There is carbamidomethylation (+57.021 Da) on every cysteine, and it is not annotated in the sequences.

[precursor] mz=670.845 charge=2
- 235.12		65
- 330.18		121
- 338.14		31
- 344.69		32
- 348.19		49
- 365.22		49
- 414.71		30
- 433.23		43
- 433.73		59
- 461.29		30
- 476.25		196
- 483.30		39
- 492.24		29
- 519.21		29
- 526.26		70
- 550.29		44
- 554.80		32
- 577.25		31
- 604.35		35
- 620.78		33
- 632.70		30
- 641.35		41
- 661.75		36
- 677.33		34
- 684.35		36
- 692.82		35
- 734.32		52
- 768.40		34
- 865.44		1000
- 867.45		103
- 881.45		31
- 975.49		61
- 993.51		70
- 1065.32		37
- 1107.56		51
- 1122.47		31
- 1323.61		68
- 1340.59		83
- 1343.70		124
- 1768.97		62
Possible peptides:
1) FSLQPELTYSR - 0.80
Neutral mass: 1339.675 Da
Ions assigned:
- 235.12		65 unassigned
- 330.18		121 b3-H2O
- 338.14		31 unassigned
- 344.69		32 unassigned
- 348.19		49 b3
- 365.22		49 unassigned
- 414.71		30 unassigned
- 433.23		43 y7++
- 433.73		59 unassigned
- 461.29		30 unassigned
- 476.25		196 b4
- 483.30		39 unassigned
- 492.24		29 unassigned
- 519.21		29 unassigned
- 526.26		70 y4
- 550.29		44 unassigned
- 554.80		32 unassigned
- 577.25		31 unassigned
- 604.35		35 unassigned
- 620.78		33 unassigned
- 632.70		30 unassigned
- 641.35		41 unassigned
- 661.75		36 unassigned
- 677.33		34 unassigned
- 684.35		36 b6-H2O
- 692.82		35 unassigned
- 734.32		52 unassigned
- 768.40		34 y6
- 865.44		1000 y7
- 867.45		103 unassigned
- 881.45		31 unassigned
- 975.49		61 y8-H2O
- 993.51		70 y8
- 1065.32		37 unassigned
- 1107.56		51 unassigned
- 1122.47		31 unassigned
- 1323.61		68 unassigned
- 1340.59		83 unassigned
- 1343.70		124 unassigned
- 1768.97		62 unassigned

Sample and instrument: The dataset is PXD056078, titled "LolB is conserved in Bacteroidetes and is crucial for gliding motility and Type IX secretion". The biological source of the sample is Flavobacterium johnsoniae. The peptides result from digestion with trypsin. The measurements were made on timsTOF Pro.